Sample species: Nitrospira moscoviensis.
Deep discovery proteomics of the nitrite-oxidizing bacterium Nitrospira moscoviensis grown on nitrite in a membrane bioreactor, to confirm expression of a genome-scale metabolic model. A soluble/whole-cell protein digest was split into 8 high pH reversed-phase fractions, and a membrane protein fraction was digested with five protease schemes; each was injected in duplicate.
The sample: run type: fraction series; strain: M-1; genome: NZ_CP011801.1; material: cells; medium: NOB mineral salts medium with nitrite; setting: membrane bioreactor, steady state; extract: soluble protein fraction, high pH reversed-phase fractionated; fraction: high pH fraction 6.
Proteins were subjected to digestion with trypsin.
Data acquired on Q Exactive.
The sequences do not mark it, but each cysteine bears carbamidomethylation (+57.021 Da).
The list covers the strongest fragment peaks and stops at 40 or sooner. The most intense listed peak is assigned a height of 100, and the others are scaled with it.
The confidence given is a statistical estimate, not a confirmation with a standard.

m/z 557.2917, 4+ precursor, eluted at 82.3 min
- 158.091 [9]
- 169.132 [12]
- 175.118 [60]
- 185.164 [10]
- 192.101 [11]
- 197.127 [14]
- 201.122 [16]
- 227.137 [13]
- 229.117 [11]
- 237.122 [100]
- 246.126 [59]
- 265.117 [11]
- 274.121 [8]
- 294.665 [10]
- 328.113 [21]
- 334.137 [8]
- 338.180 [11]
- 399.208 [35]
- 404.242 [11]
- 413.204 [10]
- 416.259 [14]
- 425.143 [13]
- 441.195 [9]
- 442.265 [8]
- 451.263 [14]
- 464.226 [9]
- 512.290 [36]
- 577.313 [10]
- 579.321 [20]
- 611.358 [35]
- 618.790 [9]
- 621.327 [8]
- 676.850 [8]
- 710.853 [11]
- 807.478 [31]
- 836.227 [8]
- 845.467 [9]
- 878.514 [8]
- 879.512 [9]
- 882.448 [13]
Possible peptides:
1. TYCLPDDIKELAPVVLSHR [very likely, 90%]
Modifications: only the fixed ones | Precursor neutral mass: 2225.138 Da
Peak annotations: 175.118 -> y1+ +R, 399.208 -> y3+ +SH, 512.290 -> y4+ +L, 611.358 -> y5+ +V, 807.478 -> y7+ +PV, 404.242 -> y7++, 878.514 -> y8+ +A, 265.117 -> b2+ +TY, 425.143 -> b3+ +C, 158.091 -> y1-NH3+, 237.122 -> a2+, 169.132 -> int(PV-CO), 197.127 -> int(PV), 201.122 -> int(LS), 229.117 -> int(DI), 246.126 -> int(CL-CO), 274.121 -> int(CL), 328.113 -> int(PDD), 338.180 -> int(LSH), 441.195 -> int(LPDD), 442.265 -> int(KELA), 879.512 -> y8+ 13C